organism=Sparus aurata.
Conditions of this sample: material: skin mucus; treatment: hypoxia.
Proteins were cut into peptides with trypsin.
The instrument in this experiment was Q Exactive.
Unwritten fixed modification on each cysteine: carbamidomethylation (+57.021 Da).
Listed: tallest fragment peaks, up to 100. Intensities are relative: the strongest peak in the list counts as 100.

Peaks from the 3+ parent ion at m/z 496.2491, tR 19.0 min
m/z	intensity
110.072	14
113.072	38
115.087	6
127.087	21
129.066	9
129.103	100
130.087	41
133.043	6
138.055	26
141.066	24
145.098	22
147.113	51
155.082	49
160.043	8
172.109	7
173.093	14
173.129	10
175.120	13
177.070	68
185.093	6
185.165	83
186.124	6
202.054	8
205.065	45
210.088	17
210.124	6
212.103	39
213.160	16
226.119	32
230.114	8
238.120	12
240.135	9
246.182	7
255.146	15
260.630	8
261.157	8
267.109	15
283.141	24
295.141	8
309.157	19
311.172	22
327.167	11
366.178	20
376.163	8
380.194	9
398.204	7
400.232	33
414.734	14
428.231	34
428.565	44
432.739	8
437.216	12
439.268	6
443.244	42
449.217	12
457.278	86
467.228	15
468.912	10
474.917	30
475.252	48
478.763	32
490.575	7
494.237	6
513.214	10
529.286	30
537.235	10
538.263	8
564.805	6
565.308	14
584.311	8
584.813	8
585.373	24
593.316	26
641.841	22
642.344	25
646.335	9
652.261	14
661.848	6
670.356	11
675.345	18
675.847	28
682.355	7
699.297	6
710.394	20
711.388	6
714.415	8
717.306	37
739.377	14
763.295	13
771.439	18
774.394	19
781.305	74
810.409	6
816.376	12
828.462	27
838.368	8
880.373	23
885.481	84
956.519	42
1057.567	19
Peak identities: 129.103 y1-H2O | 130.087 y1-NH3 | 141.066 b2-CH4SO | 147.113 y1 | 177.070 a2 | 205.065 b2 | 212.103 GPG internal | 226.119 PGA internal | 230.114 GAT internal | 238.120 b3-CH4SO | 246.182 y2 | 283.141 GPGA internal | 295.141 b4-CH4SO | 311.172 PNV internal | 327.167 PGAT internal | 366.178 b5-CH4SO | 398.204 PGATA internal | 414.734 y8(2+) | 428.231 y14(3+) | 428.565 y14(3+) iso1 | 439.268 y4-H2O | 443.244 y9(2+) | 457.278 y4 | 467.228 b6-CH4SO | 474.917 precursor-CH4SO(3+) | 475.252 precursor-CH4SO(3+) iso1 | 478.763 y10(2+) | 490.575 precursor-NH3(3+) | 513.214 b6-H2O | 529.286 y11(2+) | 538.263 b7-CH4SO | 564.805 y12(2+) | 584.311 y13-H2O(2+) | 584.813 y13-H2O(2+) iso1 | 585.373 y5 | 593.316 y13(2+) | 641.841 y14(2+) | 642.344 y14(2+) iso1 | 670.356 y15(2+) | 714.415 y6 | 771.439 y7 | 828.462 y8 | 838.368 b11-CH4SO | 885.481 y9 | 956.519 y10 | 1057.567 y11
ID: M[+15.9949]GPGATAGGGEKPNVK
Estimated confidence: 99%
PTMs: oxidation on M1
Calculated mass: 1485.7246 Da
Precursor mass error: +0.6 ppm
Explained intensity: 59%
Bond coverage: 14 of 15
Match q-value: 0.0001
Protein: RAB1A, member RAS oncogene family b (LOC115596778, A0A671UK56)
Residues: 194-209
Taxon: Sparus aurata
Measured neutral mass: 1485.725 Da